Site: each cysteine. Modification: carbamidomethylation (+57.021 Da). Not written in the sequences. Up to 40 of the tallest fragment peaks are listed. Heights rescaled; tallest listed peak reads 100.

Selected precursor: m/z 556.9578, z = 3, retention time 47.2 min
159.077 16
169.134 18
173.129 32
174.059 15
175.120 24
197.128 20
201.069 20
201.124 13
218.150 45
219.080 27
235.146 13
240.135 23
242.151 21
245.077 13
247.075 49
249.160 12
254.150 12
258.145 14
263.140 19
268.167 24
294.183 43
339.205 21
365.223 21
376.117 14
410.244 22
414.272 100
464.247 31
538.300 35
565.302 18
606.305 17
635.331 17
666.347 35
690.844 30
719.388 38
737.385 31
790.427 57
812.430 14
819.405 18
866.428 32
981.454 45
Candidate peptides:
- ASLQLESQHESALQK, 0.60
Observed mass: 1667.852 Da
Peak identities:
159.077 16 b2
169.134 18 ?
173.129 32 ?
174.059 15 ?
175.120 24 ?
197.128 20 ?
201.069 20 ?
201.124 13 ?
218.150 45 ?
219.080 27 ?
235.146 13 ?
240.135 23 ?
242.151 21 ?
245.077 13 ?
247.075 49 ?
249.160 12 ?
254.150 12 b3-H2O
258.145 14 y2-NH3
263.140 19 ?
268.167 24 ?
294.183 43 ?
339.205 21 ?
365.223 21 ?
376.117 14 ?
410.244 22 ?
414.272 100 ?
464.247 31 ?
538.300 35 ?
565.302 18 ?
606.305 17 ?
635.331 17 y11^2
666.347 35 ?
690.844 30 y12-NH3^2
719.388 38 ?
737.385 31 ?
790.427 57 ?
812.430 14 y7
819.405 18 ?
866.428 32 ?
981.454 45 ?
Apparently also in the isolation window: MDEATAEFAK, 2+, precursor 556.75. Ions: y2 218.150, b2 247.075, b3 376.117, y5 565.302, y6 666.347, y7 737.385, y8 866.428, y9 981.454

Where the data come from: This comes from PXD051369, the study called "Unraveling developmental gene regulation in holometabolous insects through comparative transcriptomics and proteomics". The material is from Bombyx mori. Conditions of this sample: material: whole animal; time: pupa, day 3 post-pupation; stage: pupa. The peptides result from digestion with trypsin. Tandem mass spectra were obtained on Orbitrap Exploris 480 by means of HCD fragmentation.